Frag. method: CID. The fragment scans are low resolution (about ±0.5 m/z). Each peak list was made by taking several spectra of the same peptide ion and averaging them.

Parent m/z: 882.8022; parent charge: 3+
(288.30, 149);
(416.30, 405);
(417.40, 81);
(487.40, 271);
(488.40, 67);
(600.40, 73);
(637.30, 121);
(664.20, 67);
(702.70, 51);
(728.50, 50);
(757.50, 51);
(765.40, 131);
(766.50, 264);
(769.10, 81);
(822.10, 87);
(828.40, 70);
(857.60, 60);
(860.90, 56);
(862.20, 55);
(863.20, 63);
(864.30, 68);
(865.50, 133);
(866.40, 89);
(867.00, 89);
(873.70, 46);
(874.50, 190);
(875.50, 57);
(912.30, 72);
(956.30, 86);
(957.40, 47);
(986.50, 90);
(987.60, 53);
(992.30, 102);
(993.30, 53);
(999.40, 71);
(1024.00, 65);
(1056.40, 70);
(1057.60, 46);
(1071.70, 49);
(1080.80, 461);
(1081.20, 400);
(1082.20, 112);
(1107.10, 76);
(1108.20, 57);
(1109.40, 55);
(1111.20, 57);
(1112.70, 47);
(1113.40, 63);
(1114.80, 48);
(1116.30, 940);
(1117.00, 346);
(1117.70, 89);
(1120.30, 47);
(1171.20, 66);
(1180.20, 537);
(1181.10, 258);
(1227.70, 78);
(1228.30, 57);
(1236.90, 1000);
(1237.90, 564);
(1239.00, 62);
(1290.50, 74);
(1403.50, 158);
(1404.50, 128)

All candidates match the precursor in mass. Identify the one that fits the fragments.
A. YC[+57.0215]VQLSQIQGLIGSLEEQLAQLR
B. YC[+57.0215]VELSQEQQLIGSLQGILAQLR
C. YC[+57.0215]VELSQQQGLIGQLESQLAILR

Answer A: YC[+57.0215]VQLSQIQGLIGSLEEQLAQLR.

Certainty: confident, 99%
Labelled peaks:
288.30 y2
416.30 y3
487.40 y4
600.40 y5
728.50 y6
857.60 y7
986.50 y8
1112.70 y20 2+
664.20 b5
1290.50 b11
1403.50 b12
1024.00 b18 2+
1080.80 b19 2+
1116.30 b20 2+
1180.20 b21 2+
1236.90 b22 2+
765.40 b14-H2O 2+
822.10 b15-H2O 2+
1071.70 b19-H2O 2+
1107.10 b20-H2O 2+
1171.20 b21-H2O 2+
1227.70 b22-H2O 2+
637.30 b11-H2O 2+ or b11-NH3 2+
992.30 y18 2+ or b8
417.40 y3 M+1
488.40 y4 M+1
987.60 y8 M+1
1404.50 b12 M+1